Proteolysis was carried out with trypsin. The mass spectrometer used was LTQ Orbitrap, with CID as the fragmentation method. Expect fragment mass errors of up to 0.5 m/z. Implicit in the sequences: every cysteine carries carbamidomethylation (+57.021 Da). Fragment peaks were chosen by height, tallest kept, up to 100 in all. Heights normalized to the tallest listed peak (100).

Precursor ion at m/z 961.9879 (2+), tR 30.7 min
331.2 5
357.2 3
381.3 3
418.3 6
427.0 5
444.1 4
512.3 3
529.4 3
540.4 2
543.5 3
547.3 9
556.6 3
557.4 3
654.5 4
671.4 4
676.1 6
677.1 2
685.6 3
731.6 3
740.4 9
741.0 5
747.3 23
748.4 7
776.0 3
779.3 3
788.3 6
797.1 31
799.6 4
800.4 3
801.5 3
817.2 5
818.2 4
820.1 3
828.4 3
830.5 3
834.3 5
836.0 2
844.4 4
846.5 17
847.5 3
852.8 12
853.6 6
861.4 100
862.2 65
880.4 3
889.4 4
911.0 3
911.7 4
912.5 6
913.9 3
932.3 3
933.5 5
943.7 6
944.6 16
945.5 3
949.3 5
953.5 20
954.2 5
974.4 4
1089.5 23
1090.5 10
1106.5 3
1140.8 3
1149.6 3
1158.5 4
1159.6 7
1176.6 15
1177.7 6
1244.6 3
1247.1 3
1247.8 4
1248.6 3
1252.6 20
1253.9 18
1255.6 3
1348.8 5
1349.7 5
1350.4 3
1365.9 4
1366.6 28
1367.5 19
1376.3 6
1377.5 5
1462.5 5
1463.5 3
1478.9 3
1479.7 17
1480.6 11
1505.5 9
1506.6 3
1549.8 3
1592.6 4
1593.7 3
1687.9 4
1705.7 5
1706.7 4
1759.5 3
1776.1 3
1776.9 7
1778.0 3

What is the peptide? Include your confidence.
SNEILNYDKVAEESLAK [almost certain]

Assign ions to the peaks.
m/z 418.3: y4
m/z 427.0: b4-NH3
m/z 444.1: b4
m/z 540.4: b5-NH3
m/z 547.3: y5
m/z 557.4: b5
m/z 671.4: b6
m/z 740.4: y13^2
m/z 747.3: y7
m/z 748.4: y7 13C
m/z 797.1: y14^2 or b14^2
m/z 828.4: y8-H2O
m/z 834.3: b7
m/z 846.5: y8
m/z 847.5: y8 13C
m/z 861.4: y15^2
m/z 932.3: b8-NH3
m/z 949.3: b8
m/z 974.4: y9
m/z 1089.5: y10
m/z 1090.5: y10 13C
m/z 1158.5: b10-H2O
m/z 1159.6: b10-NH3
m/z 1176.6: b10
m/z 1177.7: b10 13C
m/z 1252.6: y11
m/z 1349.7: y12-NH3
m/z 1366.6: y12
m/z 1367.5: y12 13C
m/z 1479.7: y13
m/z 1480.6: y13 13C
m/z 1505.5: b13
m/z 1506.6: b13 13C
m/z 1705.7: b15
m/z 1706.7: b15 13C
m/z 1776.9: b16
m/z 1778.0: b16 13C

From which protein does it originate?
Carbon monoxide dehydrogenase (cooS, A0A5D0WUD3, Acetobacterium wieringae), residues 2 to 18.

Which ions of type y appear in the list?
y4, y5, y7, y8, y9, y10, y11, y12, y13 and y15.

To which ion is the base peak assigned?
m/z 861.4 is labelled y15^2, which refers to the last 15 residues (EILNYDKVAEESLAK), charge 2+.